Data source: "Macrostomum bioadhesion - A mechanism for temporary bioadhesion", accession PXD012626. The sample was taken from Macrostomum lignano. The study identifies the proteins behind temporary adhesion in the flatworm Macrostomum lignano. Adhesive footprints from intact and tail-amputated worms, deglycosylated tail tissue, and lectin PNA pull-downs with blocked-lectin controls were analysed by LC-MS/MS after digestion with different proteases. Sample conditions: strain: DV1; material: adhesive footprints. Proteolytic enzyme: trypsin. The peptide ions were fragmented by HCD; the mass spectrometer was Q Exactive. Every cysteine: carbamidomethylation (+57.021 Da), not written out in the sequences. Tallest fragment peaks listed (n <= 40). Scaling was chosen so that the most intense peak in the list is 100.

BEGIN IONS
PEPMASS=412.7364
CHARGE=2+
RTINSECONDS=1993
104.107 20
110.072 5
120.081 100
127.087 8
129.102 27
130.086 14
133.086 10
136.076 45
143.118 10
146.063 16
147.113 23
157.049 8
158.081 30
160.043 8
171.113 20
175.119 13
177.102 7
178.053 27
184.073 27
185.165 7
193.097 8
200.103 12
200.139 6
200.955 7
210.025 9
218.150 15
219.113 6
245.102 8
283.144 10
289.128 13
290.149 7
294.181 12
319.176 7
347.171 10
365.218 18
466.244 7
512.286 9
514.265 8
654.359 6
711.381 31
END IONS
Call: IGAAFFAK (confidence 99%)
Elemental formula: C41H61N9O9
Monoisotopic mass: 823.4592 Da
Explained intensity: 50%
Cleavages seen: 6 of 7
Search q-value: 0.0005
Interpreted peaks: 120.081 = imm(F); 129.102 = y1-H2O; 130.086 = y1-NH3; 143.118 = a2; 147.113 = y1; 171.113 = b2; 200.103 = internal GAA; 200.139 = y2-H2O; 218.150 = y2; 219.113 = internal AF; 290.149 = internal AAF; 347.171 = internal GAAF; 365.218 = y3; 512.286 = y4; 654.359 = y6; 711.381 = y7